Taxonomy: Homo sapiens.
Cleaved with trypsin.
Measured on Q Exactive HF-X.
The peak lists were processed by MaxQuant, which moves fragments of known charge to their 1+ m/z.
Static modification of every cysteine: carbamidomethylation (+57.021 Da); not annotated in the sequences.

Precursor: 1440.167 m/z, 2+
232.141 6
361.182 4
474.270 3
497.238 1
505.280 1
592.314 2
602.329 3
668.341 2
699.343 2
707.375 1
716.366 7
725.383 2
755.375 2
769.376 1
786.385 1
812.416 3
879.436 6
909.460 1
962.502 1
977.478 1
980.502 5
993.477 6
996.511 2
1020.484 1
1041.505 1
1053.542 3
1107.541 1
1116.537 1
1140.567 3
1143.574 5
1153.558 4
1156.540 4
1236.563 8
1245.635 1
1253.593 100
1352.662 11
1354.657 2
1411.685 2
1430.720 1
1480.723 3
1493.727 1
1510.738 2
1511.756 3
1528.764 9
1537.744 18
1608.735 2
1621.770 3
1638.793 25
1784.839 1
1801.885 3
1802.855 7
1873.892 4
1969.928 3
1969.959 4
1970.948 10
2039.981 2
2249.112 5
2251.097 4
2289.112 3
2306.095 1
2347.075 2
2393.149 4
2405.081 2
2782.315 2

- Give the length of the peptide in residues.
  A total of 26 residues.

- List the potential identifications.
  TSSISGPLS(ph)PAYTGQVPYNYNQLEGR
Probability correct: 95%

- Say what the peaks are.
  232.141,y2
361.182,y3
474.270,y4
602.329,y5
699.343,y6-NH3
716.366,y6
725.383,b8-H2O
769.376,y13 2+
812.416,b9-H3PO4
879.436,y7
909.460,b10-H3PO4
980.502,b11-H3PO4
993.477,y8
1143.574,b12-H3PO4
1153.558,y21-H3PO4 2+
1156.540,y9
1236.563,y10-NH3
1253.593,y10
1352.662,y11
1480.723,y12
1528.764,b16-H3PO4
1537.744,y13
1608.735,b16-H2O
1621.770,y14-NH3
1638.793,y14
1784.839,y15-NH3
1969.928,y17
2249.112,y20-H3PO4
2347.075,y20
2393.149,y22-H3PO4

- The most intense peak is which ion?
  The ion y10 accounts for m/z 1253.593: the last 10 residues (PYNYNQLEGR), charge 1+.